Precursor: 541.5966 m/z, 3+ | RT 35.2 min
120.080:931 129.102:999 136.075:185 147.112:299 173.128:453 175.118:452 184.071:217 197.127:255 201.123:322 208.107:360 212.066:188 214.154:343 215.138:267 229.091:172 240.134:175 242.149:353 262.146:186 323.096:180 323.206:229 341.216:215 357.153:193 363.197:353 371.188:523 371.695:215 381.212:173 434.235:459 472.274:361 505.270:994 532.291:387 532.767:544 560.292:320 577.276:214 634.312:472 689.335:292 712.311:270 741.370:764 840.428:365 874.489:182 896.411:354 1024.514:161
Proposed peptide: NNQLEKDFEAATSR (99%)
Mods: none
Precursor mass error: -1.0 ppm
Share of listed intensity explained: 41%
From protein: MAD (Yeast Mitosis arrest DeFicient) related (mdf-1, G5EFM0)
Residues whose order the peaks leave open: D7-F8
Interpreted peaks:
120.080 931 imm F
129.102 999 ?
136.075 185 ?
147.112 299 ?
173.128 453 ?
175.118 452 y1
184.071 217 ?
197.127 255 ?
201.123 322 ?
208.107 360 ?
212.066 188 b2-NH3
214.154 343 ?
215.138 267 ?
229.091 172 b2
240.134 175 ?
242.149 353 ?
262.146 186 y2
323.096 180 ?
323.206 229 ?
341.216 215 ?
357.153 193 b3
363.197 353 y3
371.188 523 int(QLE)
371.695 215 ?
381.212 173 ?
434.235 459 y4
472.274 361 ?
505.270 994 y5
532.291 387 ?
532.767 544 ?
560.292 320 ?
577.276 214 y10^2+
634.312 472 y6
689.335 292 y12-NH3^2+
712.311 270 ?
741.370 764 ?
840.428 365 ?
874.489 182 ?
896.411 354 y8
1024.514 161 y9

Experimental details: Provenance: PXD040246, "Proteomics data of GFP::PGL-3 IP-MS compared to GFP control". The sample was obtained from Caenorhabditis elegans. Sample conditions: material: embryos; treatment: heat stress (26 °C); extract: GFP-Trap immunoprecipitation. Proteins were subjected to digestion with trypsin. For these measurements the instrument was Orbitrap Exploris 480 and fragmentation was done by HCD.